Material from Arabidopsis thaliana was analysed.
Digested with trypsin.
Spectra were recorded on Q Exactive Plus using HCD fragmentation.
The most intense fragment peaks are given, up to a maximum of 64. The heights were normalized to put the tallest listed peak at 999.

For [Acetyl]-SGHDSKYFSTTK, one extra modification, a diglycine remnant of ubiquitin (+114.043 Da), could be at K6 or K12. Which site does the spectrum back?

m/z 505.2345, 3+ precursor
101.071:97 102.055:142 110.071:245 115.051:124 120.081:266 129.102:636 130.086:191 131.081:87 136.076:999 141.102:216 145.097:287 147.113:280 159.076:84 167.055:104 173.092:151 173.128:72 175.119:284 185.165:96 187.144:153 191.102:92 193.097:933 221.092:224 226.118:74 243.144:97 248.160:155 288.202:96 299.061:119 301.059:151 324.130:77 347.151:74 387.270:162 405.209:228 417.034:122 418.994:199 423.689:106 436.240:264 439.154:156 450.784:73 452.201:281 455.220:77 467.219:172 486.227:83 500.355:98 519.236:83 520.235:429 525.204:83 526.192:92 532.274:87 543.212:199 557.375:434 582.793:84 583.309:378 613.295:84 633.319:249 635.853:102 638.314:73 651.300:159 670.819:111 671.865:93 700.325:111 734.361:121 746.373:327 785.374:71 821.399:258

The site is K6, that is, [Acetyl]-SGHDSK[GG]YFSTTK. Looking at y1 at 147.113, y5 at 583.309 and y6 at 746.373, the match is with K6, not with K12.

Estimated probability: 99%
Peak assignments: [(102.06, "a1"), (110.07, "imm H"), (120.08, "imm F"), (129.10, "y1-H2O"), (130.09, "y1-NH3"), (136.08, "imm Y"), (147.11, "y1"), (159.08, "a2"), (248.16, "y2"), (324.13, "b3"), (436.24, "y4"), (439.15, "b4"), (526.19, "b5"), (583.31, "y5"), (746.37, "y6")]